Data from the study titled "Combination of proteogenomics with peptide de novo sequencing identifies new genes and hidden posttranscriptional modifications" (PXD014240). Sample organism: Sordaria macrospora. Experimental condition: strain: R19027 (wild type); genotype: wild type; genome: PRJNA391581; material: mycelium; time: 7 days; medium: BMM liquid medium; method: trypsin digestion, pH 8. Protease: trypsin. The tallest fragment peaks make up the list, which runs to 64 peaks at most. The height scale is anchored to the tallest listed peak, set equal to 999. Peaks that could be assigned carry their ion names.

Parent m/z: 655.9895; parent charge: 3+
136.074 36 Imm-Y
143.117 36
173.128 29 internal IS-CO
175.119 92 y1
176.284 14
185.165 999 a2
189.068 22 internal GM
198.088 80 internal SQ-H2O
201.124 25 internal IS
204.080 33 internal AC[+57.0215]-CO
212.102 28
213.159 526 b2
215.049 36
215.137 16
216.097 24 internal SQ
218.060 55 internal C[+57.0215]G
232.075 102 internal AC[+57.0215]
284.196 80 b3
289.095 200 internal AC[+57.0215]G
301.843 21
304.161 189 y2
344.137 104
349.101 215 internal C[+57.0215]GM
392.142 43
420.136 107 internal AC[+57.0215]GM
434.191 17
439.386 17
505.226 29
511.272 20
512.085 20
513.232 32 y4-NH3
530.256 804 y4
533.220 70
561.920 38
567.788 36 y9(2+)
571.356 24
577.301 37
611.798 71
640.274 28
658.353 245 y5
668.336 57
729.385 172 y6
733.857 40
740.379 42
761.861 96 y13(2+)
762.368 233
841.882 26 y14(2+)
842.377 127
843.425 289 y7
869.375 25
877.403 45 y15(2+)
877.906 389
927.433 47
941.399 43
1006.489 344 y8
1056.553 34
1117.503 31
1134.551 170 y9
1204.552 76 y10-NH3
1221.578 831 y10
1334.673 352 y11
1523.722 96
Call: IVAC[+57.0215]GMISQYNAKPEER (99%)
Molecular formula: C83H136N24O27S2
Intensity explained: 78%
From protein: Dehydrogenase FUB6 (SMACR_05844, A0A8S8ZIN7)